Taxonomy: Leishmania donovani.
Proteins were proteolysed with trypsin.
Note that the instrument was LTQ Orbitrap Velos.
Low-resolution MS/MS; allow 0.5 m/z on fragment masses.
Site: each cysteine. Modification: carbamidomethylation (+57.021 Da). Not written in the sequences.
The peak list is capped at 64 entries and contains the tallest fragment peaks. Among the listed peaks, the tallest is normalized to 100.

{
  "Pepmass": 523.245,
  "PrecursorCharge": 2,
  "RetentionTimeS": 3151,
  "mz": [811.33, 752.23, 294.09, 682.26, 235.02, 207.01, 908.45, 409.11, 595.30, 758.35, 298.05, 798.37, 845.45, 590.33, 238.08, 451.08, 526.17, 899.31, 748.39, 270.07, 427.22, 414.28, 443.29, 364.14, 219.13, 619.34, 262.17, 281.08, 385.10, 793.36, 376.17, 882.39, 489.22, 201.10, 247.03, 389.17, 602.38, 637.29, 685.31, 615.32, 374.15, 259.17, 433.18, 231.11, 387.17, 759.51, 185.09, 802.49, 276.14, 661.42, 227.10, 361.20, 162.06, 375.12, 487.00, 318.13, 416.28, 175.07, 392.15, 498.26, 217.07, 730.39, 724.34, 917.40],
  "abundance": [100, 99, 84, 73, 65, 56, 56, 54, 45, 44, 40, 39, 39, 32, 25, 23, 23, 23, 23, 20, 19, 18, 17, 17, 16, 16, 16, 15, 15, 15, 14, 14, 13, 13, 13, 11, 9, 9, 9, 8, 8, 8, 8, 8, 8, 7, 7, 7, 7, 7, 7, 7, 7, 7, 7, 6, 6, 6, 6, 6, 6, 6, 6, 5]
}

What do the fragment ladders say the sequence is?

For precursor m/z 523.245 and charge 2+: neutral mass 1044.475 Da.

y series from the C-terminal end, starting value H2O + H+ (19.018):
y2 294.09: +275.07 = a mass that would fit C(+57.02) + D, or F + K/Q, or K/Q + M(+15.99)
y? 619.34: +325.25 = a stretch that the mass alone does not identify
y? 748.39: +129.05 = E
y? 908.45: +160.06 = C(+57.02)
From the final y ion to the whole peptide (MH+): 137.03 = H

b series, reading in from the N-terminus, initial value a proton (1.007):
b2 298.05: +297.04 = a mass that would fit C(+57.02) + H
b3 427.22: +129.17 = E
b4 526.17: +98.95 = V
b6 752.23: +226.06 = a mass that would fit E + P, or L/I + L/I
b7 899.31: +147.08 = F
Taking water and the last b ion from MH+ leaves 128.16 = K/Q

Reading, N- to C-terminus: HCEV<gap 226.06>F(K/Q) (unresolved stretches are given as masses).

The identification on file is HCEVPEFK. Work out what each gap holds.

Gap 226.06 -> PE (226.095)
Total: 1044.470 Da calculated, 1044.475 Da from the precursor.

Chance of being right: 0.99
Labelled peaks: 294.09: y2; 619.34: y5; 748.39: y6; 908.45: y7; 298.05: b2; 427.22: b3; 526.17: b4; 752.23: b6; 899.31: b7; 276.14: y2-H2O; 730.39: y6-H2O; 281.08: b2-NH3; 409.11: b3-H2O; 270.07: a2; 498.26: a4; 724.34: a6